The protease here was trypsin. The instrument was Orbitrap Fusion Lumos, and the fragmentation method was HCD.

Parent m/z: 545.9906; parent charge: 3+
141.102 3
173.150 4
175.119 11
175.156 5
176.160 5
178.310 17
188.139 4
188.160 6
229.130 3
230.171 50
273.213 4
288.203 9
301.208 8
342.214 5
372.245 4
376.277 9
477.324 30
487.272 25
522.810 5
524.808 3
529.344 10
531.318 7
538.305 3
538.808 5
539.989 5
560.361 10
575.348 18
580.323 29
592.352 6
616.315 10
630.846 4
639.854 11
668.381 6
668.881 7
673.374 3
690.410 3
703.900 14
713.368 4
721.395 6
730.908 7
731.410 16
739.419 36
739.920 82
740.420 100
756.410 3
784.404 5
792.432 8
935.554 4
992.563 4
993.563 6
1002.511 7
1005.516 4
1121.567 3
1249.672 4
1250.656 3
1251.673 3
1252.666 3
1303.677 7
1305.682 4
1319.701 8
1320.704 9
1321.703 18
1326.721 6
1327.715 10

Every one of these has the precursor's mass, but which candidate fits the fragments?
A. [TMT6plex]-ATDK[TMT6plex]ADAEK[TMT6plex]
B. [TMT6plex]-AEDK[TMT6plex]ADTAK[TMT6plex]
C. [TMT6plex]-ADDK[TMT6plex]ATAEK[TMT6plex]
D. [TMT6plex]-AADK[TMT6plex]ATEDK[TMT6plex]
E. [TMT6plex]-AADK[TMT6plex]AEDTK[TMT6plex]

Answer: E ([TMT6plex]-AADK[TMT6plex]AEDTK[TMT6plex]). Counting the matched b and y ions gives 4 for A, 4 for B, 4 for C, 9 for D and 13 for E.

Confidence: 0.99
Peaks accounted for:
230.17 → intact tag
273.21 → a1
301.21 → b1
372.25 → b2
376.28 → y1
477.32 → y2
487.27 → b3
522.81 → b6 2+
539.99 → prec-H2O 3+
575.35 → y6 2+
580.32 → b7 2+
592.35 → y3
630.85 → b8 2+
668.38 → y8 2+
668.88 → y8 2+ M+1
673.37 → internal DK[TMT6plex]AE
721.40 → y4
792.43 → y5